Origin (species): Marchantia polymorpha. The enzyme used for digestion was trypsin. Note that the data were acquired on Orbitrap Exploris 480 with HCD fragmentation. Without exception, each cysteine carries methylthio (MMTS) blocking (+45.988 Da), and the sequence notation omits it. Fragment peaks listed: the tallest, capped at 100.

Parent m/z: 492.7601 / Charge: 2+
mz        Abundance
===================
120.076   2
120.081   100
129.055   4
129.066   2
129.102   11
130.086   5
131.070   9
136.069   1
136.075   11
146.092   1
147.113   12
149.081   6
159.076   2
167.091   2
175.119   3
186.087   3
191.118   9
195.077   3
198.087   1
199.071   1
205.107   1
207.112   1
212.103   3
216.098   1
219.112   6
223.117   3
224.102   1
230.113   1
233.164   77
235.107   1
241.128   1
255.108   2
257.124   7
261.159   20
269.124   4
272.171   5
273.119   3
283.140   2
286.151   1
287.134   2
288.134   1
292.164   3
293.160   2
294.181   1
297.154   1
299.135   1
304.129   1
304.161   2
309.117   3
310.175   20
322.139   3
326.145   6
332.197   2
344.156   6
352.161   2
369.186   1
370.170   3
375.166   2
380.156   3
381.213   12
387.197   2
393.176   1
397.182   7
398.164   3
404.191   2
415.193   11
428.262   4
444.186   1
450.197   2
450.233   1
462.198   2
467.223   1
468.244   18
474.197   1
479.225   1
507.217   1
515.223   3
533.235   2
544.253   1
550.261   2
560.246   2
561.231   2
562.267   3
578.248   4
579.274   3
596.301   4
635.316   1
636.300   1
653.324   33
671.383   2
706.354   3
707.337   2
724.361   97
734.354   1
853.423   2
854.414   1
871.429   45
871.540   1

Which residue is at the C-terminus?
That is lysine (K).

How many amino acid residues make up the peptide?
Residues: 9.

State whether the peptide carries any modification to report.
No, there is none to report.

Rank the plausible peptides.
IFAGQSAYK
How sure: near certain, 99%

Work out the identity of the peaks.
120.081 imm F; 129.066 internal AG; 129.102 y1-H2O; 130.086 y1-NH3; 136.075 imm Y; 147.113 y1; 159.076 internal SA; 186.087 internal GQ; 191.118 internal FA-CO; 198.087 internal QS-H2O; 207.112 internal AY-CO; 216.098 internal QS; 219.112 internal FA; 233.164 a2; 235.107 internal AY; 255.108 internal GQS-H2O; 257.124 internal AGQ; 261.159 b2; 269.124 internal QSA-H2O; 273.119 internal GQS; 287.134 internal QSA; 292.164 y2-H2O; 304.129 internal SAY-H2O; 310.175 y2; 322.139 internal SAY; 332.197 b3; 344.156 internal AGQS; 381.213 y3; 404.191 internal FAGQ; 450.197 internal QSAY; 450.233 y4-H2O; 468.244 y4; 579.274 y5-NH3; 596.301 y5; 635.316 y6-H2O; 636.300 y6-NH3; 653.324 y6; 706.354 y7-H2O; 707.337 y7-NH3; 724.361 y7; 853.423 y8-H2O; 871.429 y8